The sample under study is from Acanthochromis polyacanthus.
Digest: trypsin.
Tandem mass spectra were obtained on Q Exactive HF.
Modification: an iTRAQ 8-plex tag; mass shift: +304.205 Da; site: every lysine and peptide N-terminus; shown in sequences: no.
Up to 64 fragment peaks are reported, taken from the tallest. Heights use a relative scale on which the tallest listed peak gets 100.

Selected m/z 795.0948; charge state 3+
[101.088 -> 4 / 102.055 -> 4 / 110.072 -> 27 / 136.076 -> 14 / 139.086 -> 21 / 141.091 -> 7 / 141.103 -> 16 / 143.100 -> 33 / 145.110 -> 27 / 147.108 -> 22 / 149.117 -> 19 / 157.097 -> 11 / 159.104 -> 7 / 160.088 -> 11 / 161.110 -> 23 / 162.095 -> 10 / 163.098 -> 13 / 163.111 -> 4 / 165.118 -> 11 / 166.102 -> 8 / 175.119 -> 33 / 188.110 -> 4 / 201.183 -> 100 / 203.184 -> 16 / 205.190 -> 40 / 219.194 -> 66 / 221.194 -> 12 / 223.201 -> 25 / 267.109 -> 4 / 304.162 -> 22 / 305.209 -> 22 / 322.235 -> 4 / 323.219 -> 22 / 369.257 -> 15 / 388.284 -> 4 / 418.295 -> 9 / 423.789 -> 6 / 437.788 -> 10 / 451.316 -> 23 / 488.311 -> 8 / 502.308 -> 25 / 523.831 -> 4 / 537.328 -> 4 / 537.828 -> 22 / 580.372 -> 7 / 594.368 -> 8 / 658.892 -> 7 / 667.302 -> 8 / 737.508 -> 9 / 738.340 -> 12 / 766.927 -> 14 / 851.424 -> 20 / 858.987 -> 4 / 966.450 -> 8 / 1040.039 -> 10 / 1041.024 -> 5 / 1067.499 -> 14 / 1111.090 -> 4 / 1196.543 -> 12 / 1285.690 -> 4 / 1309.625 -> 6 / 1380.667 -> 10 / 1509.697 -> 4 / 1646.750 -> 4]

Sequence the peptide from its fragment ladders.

The precursor's neutral mass is 2382.263 Da, given m/z 795.0948 and charge 3+.

Reading from the C-terminal end, the y series starts at water plus a proton (19.018):
y1 175.119: +156.101 = R
y2 304.162: +129.043 = E
y 667.302: +363.140 = unidentified residues
y 738.340: +71.038 = A
y 851.424: +113.084 = L/I
y 966.450: +115.026 = D
y 1067.499: +101.049 = T
y 1196.543: +129.044 = E
y 1309.625: +113.082 = L/I
y 1380.667: +71.042 = A
y 1509.697: +129.030 = E
y 1646.750: +137.053 = H
Gap between the last y ion and the whole peptide (MH+): 736.52 = K(+304.21) with the terminal +304.21

That gives KHEALETDLA[363.140 Da]ER; these steps do not settle the rest. Leu and Ile weigh the same, so both are written L.

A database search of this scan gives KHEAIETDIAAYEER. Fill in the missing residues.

363.140 Da is AYE, whose residues add up to 363.143.
Whole peptide: calculated 2382.264 Da, measured 2382.263.

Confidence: almost certain, 99%
Annotated peaks:
- 175.12: y1
- 110.07: immonium H
- 502.31: b3^2
- 305.21: tag ion
- 304.16: y2
- 537.83: b4^2
- 851.42: y7
- 369.26: b1^2
- 766.93: b8^2
- 136.08: immonium Y
- 1067.50: y9
- 738.34: y6
- 1196.54: y10
- 437.79: b2^2
- 1380.67: y12
- 737.51: b1
- 966.45: y8
- 594.37: b5^2
- 667.30: y5
- 658.89: b6^2
- 1309.63: y11
- 1646.75: y14
- 1509.70: y13
- 102.06: immonium E
- 858.99: b10^2